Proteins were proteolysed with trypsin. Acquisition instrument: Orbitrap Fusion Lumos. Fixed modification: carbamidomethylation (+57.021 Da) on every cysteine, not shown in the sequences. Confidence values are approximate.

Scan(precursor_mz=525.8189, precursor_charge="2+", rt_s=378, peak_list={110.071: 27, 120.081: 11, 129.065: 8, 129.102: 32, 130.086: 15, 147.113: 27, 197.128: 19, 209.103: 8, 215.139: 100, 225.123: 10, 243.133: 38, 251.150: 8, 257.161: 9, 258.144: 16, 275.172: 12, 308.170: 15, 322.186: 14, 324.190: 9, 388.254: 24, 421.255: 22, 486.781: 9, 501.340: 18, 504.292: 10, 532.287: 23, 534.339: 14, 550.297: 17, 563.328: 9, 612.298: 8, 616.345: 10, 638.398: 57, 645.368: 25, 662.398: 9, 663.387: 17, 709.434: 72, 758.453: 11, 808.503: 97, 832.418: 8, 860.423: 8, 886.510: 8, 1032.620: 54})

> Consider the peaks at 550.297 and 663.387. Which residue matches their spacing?
A residue mass of 113.084, that of leucine or isoleucine (L/I), matches the observed gap of 113.090.

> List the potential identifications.
EIVAHIIQK
Certainty: very strong, 99%

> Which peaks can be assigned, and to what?
110.071 immonium H
129.102 y1-18
130.086 y1-17
147.113 y1
209.103 internal AH
215.139 a2
225.123 b2-18
243.133 b2
251.150 internal HI
257.161 y2-18
258.144 y2-17
275.172 y2
308.170 internal VAH
322.186 internal AHI
324.190 b3-18
388.254 y3
421.255 internal IVAH
501.340 y4
532.287 b5-18
550.297 b5
638.398 y5
645.368 b6-18
663.387 b6
709.434 y6
758.453 b7-18
808.503 y7
886.510 b8-18

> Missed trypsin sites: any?
Zero missed sites.

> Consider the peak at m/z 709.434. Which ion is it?
The annotation at m/z 709.434 is y6, which stands for the last 6 residues (AHIIQK), charge 1+.

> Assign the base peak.
m/z 215.139 represents a2, namely the first 2 residues (EI), charge 1+, minus CO.